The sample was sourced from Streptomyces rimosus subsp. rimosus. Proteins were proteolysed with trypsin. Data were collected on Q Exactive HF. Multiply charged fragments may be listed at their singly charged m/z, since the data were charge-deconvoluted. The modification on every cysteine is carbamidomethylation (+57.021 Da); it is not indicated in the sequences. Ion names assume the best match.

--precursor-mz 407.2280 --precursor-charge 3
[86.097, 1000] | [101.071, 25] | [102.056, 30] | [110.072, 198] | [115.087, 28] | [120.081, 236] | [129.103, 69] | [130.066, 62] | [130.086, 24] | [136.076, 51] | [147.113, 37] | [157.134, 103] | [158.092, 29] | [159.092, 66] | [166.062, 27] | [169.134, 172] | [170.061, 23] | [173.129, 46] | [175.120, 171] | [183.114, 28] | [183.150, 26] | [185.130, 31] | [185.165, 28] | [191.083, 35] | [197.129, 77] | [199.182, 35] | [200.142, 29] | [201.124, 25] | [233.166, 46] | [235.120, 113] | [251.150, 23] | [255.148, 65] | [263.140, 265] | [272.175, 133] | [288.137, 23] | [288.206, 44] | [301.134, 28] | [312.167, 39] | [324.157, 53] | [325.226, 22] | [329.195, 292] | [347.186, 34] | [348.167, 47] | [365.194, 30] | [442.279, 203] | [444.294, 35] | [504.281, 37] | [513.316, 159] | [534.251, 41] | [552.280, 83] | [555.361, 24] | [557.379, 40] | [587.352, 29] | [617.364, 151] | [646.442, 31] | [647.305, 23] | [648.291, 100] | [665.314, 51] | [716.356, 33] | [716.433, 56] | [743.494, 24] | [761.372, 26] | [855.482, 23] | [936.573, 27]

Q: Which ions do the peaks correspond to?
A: {"86.097": "immonium L/I", "329.195": "y3", "442.279": "y4", "110.072": "immonium H", "175.120": "y1", "272.175": "y2", "648.291": "b5-17", "159.092": "immonium W", "255.148": "y2-17", "324.157": "b5-18(2+)", "665.314": "b5", "348.167": "b3-17", "534.251": "b4-17", "312.167": "y3-17", "347.186": "b3-18", "365.194": "b3", "200.142": "a2", "158.092": "y1-17", "761.372": "b6-17", "101.071": "a1", "555.361": "y5", "855.482": "y7", "647.305": "b5-18"}

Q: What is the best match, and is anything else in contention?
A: QVHWNIIGPR 0.99

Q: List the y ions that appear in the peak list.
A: y1, y2, y3, y4, y5 and y7.

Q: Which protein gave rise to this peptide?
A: DNA protection during starvation protein (dps, A0ABY3YXL0), residues 36 to 45.